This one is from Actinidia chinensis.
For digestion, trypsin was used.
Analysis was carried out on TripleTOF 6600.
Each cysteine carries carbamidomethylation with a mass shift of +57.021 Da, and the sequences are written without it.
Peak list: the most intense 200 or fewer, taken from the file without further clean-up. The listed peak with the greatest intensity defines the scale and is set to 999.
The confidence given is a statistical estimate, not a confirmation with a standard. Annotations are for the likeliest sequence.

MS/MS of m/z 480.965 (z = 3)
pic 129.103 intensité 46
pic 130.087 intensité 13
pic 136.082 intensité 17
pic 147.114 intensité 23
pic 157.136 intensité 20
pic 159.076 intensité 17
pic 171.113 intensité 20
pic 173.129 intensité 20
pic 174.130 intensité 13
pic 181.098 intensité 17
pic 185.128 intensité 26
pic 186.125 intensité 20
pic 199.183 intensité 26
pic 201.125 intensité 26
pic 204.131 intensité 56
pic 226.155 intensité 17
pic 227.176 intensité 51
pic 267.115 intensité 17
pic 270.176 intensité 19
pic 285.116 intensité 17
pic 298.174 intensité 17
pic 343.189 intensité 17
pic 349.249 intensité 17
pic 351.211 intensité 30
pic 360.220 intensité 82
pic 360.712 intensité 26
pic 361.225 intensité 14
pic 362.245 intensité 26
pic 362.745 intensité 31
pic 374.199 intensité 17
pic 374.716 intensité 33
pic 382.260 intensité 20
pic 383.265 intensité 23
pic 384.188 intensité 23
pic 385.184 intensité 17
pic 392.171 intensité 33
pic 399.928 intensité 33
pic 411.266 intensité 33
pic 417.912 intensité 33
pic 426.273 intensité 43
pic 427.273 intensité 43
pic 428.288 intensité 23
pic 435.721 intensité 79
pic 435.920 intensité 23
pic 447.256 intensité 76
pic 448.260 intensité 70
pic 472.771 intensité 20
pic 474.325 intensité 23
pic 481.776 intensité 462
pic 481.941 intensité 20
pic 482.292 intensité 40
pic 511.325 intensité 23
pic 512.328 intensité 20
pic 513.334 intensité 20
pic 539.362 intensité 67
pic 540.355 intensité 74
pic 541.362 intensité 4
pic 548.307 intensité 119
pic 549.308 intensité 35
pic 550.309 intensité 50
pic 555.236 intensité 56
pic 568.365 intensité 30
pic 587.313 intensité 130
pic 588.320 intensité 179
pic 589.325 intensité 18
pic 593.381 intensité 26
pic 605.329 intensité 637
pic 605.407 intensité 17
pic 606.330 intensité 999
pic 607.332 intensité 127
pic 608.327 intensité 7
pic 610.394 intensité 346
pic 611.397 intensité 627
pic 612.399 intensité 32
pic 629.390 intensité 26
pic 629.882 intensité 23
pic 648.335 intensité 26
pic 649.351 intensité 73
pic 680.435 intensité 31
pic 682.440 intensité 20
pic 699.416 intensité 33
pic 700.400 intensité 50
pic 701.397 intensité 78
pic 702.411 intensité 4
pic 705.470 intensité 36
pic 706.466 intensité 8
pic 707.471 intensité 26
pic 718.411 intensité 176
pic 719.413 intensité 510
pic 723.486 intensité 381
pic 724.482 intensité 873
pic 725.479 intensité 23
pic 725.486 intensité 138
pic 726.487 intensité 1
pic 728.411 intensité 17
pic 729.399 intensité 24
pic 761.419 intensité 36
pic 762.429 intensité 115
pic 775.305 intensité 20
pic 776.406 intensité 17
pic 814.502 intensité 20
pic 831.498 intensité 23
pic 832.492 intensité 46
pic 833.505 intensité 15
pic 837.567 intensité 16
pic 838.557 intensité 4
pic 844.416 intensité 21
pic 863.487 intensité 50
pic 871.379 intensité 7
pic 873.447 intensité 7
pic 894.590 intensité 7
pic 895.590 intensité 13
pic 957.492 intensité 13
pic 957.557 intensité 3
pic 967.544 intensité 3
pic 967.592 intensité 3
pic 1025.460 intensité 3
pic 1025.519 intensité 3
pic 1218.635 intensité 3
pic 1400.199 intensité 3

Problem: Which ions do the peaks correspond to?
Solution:
- 147.114: y1
- 204.131: y2
- 360.220: y4
- 447.256: y5
- 548.307: y6
- 605.329: y7
- 718.411: y8
- 831.498: y9
- 185.128: b2
- 511.325: b5
- 610.394: b6
- 723.486: b7
- 362.245: b7^2+
- 129.103: y1-H2O
- 130.087: y1-NH3
- 186.125: y2-H2O
- 587.313: y7-H2O
- 700.400: y8-H2O
- 701.397: y8-NH3
- 705.470: b7-H2O
- 157.136: a2
- 383.265: internal VLIG
- 426.273: internal KPTV
- 361.225: y4 M+1
- 549.308: y6 M+1

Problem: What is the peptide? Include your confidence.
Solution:
1) AIKPTVLIGTSGVGK (0.99)

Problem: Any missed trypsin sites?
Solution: No missed sites.

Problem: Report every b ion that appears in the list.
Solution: b2, b5, b6 and b7.

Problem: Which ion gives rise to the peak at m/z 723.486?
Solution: m/z 723.486 is identified as b7, representing the first 7 residues (AIKPTVL), charge 1+.